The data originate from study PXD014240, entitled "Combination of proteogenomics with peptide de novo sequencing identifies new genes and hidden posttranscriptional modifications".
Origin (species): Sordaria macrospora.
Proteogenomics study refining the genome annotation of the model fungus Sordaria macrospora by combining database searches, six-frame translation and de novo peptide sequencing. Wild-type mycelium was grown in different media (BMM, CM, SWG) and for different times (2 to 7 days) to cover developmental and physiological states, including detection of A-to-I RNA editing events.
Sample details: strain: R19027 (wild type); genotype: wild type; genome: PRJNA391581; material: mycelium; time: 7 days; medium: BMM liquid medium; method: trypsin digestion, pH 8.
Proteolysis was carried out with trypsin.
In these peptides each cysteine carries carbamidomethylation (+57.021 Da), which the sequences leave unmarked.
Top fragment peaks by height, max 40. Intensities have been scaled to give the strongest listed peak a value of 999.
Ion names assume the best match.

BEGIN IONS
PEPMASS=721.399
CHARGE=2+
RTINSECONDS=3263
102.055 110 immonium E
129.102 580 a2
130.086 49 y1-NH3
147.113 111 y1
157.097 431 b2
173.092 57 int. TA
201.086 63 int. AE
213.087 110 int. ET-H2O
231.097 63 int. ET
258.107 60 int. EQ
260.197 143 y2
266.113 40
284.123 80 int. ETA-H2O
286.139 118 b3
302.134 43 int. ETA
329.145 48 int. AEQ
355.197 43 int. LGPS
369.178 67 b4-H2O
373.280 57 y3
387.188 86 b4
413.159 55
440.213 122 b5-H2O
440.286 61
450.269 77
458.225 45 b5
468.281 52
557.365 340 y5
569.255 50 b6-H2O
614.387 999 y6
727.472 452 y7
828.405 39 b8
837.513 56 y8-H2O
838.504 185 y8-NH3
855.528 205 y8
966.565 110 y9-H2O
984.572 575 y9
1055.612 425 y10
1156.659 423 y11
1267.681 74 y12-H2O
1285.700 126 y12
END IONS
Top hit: GVETAEQLGPSLLK 0.99
Protein match: Phenol 2-monooxygenase (SMACR_03046, A0A8S8ZU06)
Taxon: Sordaria macrospora